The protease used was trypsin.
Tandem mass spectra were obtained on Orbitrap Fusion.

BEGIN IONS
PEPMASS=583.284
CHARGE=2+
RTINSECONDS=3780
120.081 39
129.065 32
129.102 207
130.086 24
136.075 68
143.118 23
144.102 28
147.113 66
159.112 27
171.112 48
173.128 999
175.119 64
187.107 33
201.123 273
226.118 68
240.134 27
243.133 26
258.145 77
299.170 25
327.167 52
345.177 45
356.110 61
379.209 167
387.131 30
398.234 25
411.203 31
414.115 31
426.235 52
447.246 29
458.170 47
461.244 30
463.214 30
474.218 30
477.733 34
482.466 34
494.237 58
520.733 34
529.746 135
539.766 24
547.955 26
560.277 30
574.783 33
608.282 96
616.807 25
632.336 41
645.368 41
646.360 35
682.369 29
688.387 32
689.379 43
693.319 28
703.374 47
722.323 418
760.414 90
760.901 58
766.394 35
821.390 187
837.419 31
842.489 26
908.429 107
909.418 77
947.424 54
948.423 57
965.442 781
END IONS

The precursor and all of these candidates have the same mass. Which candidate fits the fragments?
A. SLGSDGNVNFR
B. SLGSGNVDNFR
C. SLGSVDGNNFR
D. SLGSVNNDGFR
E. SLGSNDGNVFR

SLGSVNNDGFR (D). Tally of matched b and y ions: 9 for A, 9 for B, 10 for C, 13 for D and 9 for E.

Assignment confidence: 99%
Interpreted peaks: F immonium at 120.081, int LG-CO at 143.118, int SV-CO at 159.112, int LG at 171.112, a2 at 173.128, y1 at 175.119, int SV at 187.107, b2 at 201.123, b3-H2O at 240.134, b3 at 258.145, b4-H2O at 327.167, b4 at 345.177, y3 at 379.209, y7^2 at 411.203, b5-H2O at 426.235, y9-H2O^2 at 474.218, y4 at 494.237, y10^2 at 539.766, y5 at 608.282, y6 at 722.323, y7 at 821.390, y8 at 908.429, y9-H2O at 947.424, y9-NH3 at 948.423, y9 at 965.442